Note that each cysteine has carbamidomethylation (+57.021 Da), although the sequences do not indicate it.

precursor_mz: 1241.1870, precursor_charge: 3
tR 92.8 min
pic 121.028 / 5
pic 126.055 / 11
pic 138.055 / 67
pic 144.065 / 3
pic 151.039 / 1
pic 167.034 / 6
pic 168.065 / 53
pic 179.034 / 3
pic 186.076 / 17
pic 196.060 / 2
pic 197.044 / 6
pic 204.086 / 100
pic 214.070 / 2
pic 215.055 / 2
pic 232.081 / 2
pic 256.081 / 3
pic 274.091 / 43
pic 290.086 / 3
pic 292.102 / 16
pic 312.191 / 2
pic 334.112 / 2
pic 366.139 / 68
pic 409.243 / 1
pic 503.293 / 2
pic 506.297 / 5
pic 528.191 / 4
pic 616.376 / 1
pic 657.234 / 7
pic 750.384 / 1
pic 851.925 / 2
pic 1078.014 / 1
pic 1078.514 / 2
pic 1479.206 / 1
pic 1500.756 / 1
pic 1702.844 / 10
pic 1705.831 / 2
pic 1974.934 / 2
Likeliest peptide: unassigned
Neutral mass: 3720.539 Da

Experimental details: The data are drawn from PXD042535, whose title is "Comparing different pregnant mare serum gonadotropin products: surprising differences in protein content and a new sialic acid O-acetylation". Sample from Equus caballus. Digested with trypsin. Note that the instrument was Q Exactive.